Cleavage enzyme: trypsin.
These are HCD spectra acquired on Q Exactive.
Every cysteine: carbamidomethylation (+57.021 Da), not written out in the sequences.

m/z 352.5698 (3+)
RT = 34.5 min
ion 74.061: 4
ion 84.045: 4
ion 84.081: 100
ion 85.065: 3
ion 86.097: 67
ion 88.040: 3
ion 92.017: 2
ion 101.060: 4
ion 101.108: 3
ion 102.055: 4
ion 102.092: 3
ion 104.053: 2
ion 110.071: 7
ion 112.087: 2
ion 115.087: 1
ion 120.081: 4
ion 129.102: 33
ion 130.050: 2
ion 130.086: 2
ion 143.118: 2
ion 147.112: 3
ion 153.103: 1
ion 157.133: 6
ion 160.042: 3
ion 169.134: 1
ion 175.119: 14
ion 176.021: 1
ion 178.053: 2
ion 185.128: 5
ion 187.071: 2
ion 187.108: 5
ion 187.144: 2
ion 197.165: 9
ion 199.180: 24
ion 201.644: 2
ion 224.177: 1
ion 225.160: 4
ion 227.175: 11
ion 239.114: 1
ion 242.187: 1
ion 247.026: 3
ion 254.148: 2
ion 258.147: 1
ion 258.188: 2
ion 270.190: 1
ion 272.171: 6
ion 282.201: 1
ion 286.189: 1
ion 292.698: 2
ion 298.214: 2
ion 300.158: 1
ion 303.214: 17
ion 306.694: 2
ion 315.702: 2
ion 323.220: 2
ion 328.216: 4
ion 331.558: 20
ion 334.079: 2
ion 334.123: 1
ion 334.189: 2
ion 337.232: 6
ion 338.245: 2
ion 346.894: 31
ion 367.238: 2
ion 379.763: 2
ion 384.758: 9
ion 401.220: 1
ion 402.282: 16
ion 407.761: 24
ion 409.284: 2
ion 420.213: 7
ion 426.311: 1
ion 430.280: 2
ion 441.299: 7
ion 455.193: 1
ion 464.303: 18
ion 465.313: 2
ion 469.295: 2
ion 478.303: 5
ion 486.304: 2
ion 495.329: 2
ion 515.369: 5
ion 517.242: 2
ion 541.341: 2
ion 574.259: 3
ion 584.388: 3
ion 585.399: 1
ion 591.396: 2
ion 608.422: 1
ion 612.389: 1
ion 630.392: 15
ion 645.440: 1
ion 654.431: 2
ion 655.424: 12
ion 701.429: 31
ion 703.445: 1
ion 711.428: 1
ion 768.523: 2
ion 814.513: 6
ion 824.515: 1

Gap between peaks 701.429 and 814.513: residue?
That is a gap of 113.084, so it matches leucine or isoleucine (L/I) (residue mass 113.084).

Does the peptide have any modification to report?
Yes, the peptide carries formylation on S5.

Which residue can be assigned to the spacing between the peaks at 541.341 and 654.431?
The gap amounts to 113.090; the matching residue is leucine or isoleucine (L/I) at residue mass 113.084.

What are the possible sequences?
{"KLLAS[Formyl]LVKR": "fairly confident, 90%"}

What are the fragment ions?
* 84.081 = immonium K-NH3
* 86.097 = immonium L/I
* 101.108 = a1
* 112.087 = immonium R-NH3
* 157.133 = internal LA-CO
* 169.134 = b3-H2O 2+
* 175.119 = y1
* 185.128 = internal LA
* 187.071 = internal AS[Formyl]
* 199.180 = internal LL-CO
* 201.644 = y3 2+
* 224.177 = b2-H2O
* 225.160 = b2-NH3
* 227.175 = internal LL
* 242.187 = b2
* 258.188 = y4 2+
* 286.189 = y2-NH3
* 298.214 = internal LLA
* 300.158 = internal LAS[Formyl]
* 303.214 = y2
* 306.694 = y5-H2O 2+
* 315.702 = y5 2+
* 338.245 = b3-NH3
* 346.894 = precursor-NH3 3+
* 402.282 = y3
* 407.761 = y7 2+
* 409.284 = b4-NH3
* 426.311 = b4
* 441.299 = b8 2+
* 464.303 = y8 2+
* 515.369 = y4
* 541.341 = b5
* 612.389 = y5-H2O
* 630.392 = y5
* 654.431 = b6
* 701.429 = y6
* 814.513 = y7

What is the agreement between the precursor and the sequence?
Expected m/z 352.5694; deviation +1.2 ppm.

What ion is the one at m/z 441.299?
The peak at m/z 441.299 is b8 2+: the first 8 residues (KLLASLVK), charge 2+.